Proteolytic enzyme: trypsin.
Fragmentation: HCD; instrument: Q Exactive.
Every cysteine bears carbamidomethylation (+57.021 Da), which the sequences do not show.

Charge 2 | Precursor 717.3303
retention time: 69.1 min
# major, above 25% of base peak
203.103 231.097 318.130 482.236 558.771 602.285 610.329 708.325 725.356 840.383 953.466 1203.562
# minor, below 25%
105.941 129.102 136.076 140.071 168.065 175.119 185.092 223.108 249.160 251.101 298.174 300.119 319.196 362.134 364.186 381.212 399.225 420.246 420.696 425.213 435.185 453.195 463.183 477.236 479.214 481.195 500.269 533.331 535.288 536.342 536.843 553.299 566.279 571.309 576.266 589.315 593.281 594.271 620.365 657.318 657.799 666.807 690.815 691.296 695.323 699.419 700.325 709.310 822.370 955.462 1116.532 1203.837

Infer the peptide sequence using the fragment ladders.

At charge 2+, a precursor m/z of 717.3303 gives a neutral mass of 1432.646 Da.

Start at 19.018 (water plus a proton) and follow the y series from the C-terminus:
y1 175.119: +156.101 = R
y3 425.213: +250.094 = a gap consistent with S + Y
y4 482.236: +57.023 = G
y5 610.329: +128.093 = K
y6 725.356: +115.027 = D
y7 840.383: +115.027 = D
y8 953.466: +113.083 = L/I
y9 1116.532: +163.066 = Y
y10 1203.562: +87.030 = S
Intact peptide (MH+) less the final y ion: 230.09 = a gap consistent with E + T, or M + V

b ladder, read from the N-terminal end, beginning with a proton (1.007):
b2 231.097: +230.090 = a gap consistent with E + T, or M + V
b3 318.130: +87.033 = S
b4 481.195: +163.065 = Y
b5 594.271: +113.076 = L/I
b6 709.310: +115.039 = D

Combined: [230.090]SYLDDKG[250.094]R. These steps give only the mass of each gap. I and L are not distinguished.

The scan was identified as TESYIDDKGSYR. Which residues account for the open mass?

230.090: TE, 230.090 by calculation
250.094: SY, 250.095 by calculation
Total: 1432.647 Da calculated, 1432.646 Da from the precursor.

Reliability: very strong
Annotation: 136.076 (immonium Y); 175.119 (y1); 203.103 (a2); 223.108 (SY-28 internal); 231.097 (b2); 251.101 (SY internal); 300.119 (b3-18); 318.130 (b3); 364.186 (SYI internal); 420.696 (y7^2); 425.213 (y3); 453.195 (a4); 463.183 (b4-18); 477.236 (y8^2); 479.214 (SYID internal); 481.195 (b4); 482.236 (y4); 558.771 (y9^2); 566.279 (a5); 576.266 (b5-18); 593.281 (y10-18^2); 594.271 (b5); 602.285 (y10^2); 610.329 (y5); 657.799 (y11-18^2); 666.807 (y11^2); 691.296 (b6-18); 708.325 (p-18^2); 709.310 (b6); 725.356 (y6); 822.370 (y7-18); 840.383 (y7); 953.466 (y8); 1116.532 (y9); 1203.562 (y10)